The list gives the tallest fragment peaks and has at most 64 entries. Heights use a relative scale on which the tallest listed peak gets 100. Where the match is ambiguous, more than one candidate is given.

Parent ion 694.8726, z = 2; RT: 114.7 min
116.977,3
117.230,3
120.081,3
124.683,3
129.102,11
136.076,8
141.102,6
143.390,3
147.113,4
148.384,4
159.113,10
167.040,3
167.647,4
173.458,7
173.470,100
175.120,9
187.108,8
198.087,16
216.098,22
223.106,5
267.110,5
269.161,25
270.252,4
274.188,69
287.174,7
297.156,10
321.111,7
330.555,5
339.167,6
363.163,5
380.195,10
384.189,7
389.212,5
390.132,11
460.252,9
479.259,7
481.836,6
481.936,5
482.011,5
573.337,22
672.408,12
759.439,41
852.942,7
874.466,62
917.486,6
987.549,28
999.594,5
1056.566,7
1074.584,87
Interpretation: AGSVSLDSVLADVR
Probability correct: 0.99
Modified residues: none
Molecular formula: C58H101N17O22
Theoretical neutral mass: 1387.7307 Da
Precursor mass error: -0.0 ppm
Intensity explained: 59%
Cleavages seen: 11 of 13
From protein: Formin-like protein 1 (FMNL1, O95466)
Taxon: Homo sapiens
Neutral mass: 1387.731 Da
Residues the ladder does not order: A1-S3
Explained peaks: int(SV-CO) = 159.113, y1 = 175.120, int(SV) = 187.108, b3-H2O = 198.087, b3 = 216.098, y2 = 274.188, b4-H2O = 297.156, b5-H2O = 384.189, y3 = 389.212, y4 = 460.252, y5 = 573.337, y6 = 672.408, y7 = 759.439, y8 = 874.466, y9 = 987.549, y10-H2O = 1056.566, y10 = 1074.584

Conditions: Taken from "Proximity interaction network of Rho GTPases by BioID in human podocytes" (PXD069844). The origin of the sample is Homo sapiens. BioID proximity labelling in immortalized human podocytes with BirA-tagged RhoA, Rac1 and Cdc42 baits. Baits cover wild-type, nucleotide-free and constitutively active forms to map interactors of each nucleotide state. Sample conditions: material: immortalized podocytes, streptavidin pulldown. The protease used was trypsin. Spectra from Orbitrap Fusion.